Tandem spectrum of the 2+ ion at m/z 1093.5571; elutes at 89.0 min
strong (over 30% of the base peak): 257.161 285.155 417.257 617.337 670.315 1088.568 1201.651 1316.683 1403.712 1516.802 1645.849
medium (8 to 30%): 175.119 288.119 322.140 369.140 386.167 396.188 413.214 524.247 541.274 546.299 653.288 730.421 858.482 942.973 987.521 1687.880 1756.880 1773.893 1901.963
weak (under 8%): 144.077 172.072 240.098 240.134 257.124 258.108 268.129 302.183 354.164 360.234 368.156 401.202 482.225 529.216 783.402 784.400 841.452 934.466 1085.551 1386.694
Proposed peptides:
1. (cam)-NLQQEISDLTEQIAEGGKR	80%
Precursor neutral mass: 2185.100 Da
Ion assignments: a1 = 144.077, b1 = 172.072, y1 = 175.119, internal-QE-H2O = 240.098, internal-QQ = 257.124, a2 = 257.161, internal-QE = 258.108, b2-NH3 = 268.129, b2 = 285.155, y3 = 360.234, internal-QQE-H2O = 368.156, internal-QQE = 386.167, b3-NH3 = 396.188, b3 = 413.214, y4 = 417.257, b4-NH3 = 524.247, b4 = 541.274, y5 = 546.299, y6 = 617.337, b5-NH3 = 653.288, b5 = 670.315, y7 = 730.421, b6 = 783.402, y8-NH3 = 841.452, y8 = 858.482, y17-NH3++ = 942.973, y9 = 987.521, y10 = 1088.568, y11 = 1201.651, y12 = 1316.683, y13-NH3 = 1386.694, y13 = 1403.712, y14 = 1516.802, y15 = 1645.849, y16-NH3 = 1756.880, y16 = 1773.893, y17 = 1901.963

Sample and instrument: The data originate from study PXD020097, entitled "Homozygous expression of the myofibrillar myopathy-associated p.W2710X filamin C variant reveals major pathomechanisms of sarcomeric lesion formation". Sample organism: Mus musculus. Laser microdissection of type I and II soleus fiber sarcoplasm; formic acid lysis, reduction/alkylation, tryptic digestion; ~200 ng peptides on UltiMate 3000 nano LC coupled to Q Exactive, label-free DDA; Mascot search, spectral counting. Conditions of this sample: material: soleus muscle fiber sarcoplasm, laser-microdissected; extract: tryptic digest. Peptides were produced with trypsin as the protease. Run on Q Exactive.